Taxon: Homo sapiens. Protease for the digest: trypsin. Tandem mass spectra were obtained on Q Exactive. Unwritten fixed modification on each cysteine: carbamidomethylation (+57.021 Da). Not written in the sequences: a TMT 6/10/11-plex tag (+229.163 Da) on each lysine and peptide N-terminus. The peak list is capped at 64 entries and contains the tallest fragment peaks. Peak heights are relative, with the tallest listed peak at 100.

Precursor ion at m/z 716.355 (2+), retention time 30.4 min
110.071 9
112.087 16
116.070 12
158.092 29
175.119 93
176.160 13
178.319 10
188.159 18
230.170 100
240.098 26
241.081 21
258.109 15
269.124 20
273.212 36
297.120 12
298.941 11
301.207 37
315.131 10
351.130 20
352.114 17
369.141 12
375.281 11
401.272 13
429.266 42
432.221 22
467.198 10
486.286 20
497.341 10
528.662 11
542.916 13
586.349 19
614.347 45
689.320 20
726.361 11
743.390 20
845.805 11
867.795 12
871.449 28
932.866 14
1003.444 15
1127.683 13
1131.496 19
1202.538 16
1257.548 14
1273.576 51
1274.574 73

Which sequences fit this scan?
AQGQEQEQER 99%

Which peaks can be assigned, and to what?
175.119 y(1), 432.221 y(3), 689.320 y(5), 1003.444 y(8), 1131.496 y(9), 301.207 b(1), 429.266 b(2), 486.286 b(3), 614.347 b(4), 743.390 b(5), 871.449 b(6), 158.092 y(1)-NH3, 726.361 b(5)-NH3, 273.212 a(1), 401.272 a(2), 586.349 a(4), 240.098 int QE-H2O, 258.109 int QE, 297.120 int GQE-H2O, 315.131 int GQE, 112.087 immonium R-NH3, 230.170 tag ion